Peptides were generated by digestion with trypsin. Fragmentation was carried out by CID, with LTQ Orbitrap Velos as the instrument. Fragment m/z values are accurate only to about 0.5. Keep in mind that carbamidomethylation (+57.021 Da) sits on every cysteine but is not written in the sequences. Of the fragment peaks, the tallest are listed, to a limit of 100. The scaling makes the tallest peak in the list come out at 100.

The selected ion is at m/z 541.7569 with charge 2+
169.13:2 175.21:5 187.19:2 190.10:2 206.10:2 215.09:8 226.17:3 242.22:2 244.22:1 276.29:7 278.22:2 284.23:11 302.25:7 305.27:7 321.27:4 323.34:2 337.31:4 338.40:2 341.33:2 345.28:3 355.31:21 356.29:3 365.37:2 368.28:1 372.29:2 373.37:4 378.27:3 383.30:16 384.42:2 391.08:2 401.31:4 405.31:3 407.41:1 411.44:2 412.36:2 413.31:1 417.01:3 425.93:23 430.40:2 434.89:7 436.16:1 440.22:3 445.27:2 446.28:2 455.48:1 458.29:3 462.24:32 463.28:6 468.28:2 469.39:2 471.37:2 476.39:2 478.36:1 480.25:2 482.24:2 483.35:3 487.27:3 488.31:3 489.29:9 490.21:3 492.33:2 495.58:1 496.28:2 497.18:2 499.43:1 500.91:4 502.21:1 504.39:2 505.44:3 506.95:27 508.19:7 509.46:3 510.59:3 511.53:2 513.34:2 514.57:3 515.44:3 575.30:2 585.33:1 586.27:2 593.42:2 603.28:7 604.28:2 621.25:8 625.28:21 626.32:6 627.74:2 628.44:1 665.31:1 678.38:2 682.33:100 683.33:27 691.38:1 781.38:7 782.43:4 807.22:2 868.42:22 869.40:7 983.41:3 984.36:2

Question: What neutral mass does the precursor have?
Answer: It comes to 1081.499 Da, via (m/z − 1.00728) × 2.

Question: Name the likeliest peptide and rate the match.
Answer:
- VDSVGYGETR, 99%

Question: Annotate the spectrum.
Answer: 175.21: y1; 187.19: a2; 215.09: b2; 276.29: y2; 284.23: b3-18; 302.25: b3; 383.30: b4-18; 384.42: b4-18 M+1; 401.31: b4; 405.31: y3; 425.93: y8-18^2; 440.22: b5-18; 458.29: b5; 462.24: y4; 463.28: y4 M+1; 603.28: b6-18; 604.28: b6-18 M+1; 621.25: b6; 625.28: y5; 626.32: y5 M+1; 682.33: y6; 683.33: y6 M+1; 781.38: y7; 782.43: y7 M+1; 868.42: y8; 869.40: y8 M+1; 983.41: y9; 984.36: y9 M+1

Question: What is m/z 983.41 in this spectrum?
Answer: The ion at m/z 983.41 is y9, corresponding to the last 9 residues (DSVGYGETR), charge 1+.

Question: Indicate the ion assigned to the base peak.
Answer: m/z 682.33 is identified as y6, representing the last 6 residues (GYGETR), charge 1+.